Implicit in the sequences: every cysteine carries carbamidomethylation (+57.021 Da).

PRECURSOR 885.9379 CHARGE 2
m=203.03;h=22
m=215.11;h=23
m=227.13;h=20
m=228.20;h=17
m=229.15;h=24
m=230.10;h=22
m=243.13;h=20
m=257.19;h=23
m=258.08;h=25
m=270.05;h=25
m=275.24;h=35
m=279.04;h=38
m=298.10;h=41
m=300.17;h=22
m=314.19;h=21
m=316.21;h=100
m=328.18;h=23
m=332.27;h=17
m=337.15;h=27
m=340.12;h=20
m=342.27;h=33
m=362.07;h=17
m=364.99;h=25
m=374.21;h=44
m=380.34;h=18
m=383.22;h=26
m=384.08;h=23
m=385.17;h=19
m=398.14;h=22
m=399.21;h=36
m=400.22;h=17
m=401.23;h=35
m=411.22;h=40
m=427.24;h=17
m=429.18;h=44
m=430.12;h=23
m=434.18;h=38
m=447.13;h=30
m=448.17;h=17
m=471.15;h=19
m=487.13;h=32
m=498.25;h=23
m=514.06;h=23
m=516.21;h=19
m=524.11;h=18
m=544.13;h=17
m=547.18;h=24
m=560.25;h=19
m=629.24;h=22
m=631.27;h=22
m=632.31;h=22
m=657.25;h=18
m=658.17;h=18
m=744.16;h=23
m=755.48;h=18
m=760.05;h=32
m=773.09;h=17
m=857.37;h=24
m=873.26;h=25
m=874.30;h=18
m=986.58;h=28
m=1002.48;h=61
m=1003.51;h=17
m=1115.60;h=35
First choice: M[+15.9949]MTEYLLLEAIDQGK
How sure: 50%
Not ruled out: MM[+15.9949]TEYLLLEAIDQGK (45%)
The site of the modification is ambiguous.
Precursor neutral mass: 1769.861 Da
Fragment assignments, taking the likeliest candidate:
279.04,b2
314.19,y3-H2O
332.27,y3
362.07,b3-H2O
447.13,y4
560.25,y5
631.27,y6
760.05,y7
873.26,y8
874.30,y8 13C
986.58,y9

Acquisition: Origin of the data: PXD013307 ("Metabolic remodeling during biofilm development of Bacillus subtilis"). The sample was obtained from Bacillus subtilis subsp. subtilis NCIB 3610 = ATCC 6051 = DSM 10. Sample conditions: strain: NCIB 3610; material: pellicle biofilm cells; time: 32 h. Cleaved with trypsin. Tandem mass spectra were obtained by HCD. MS2 resolution: low (0.5 m/z tolerance).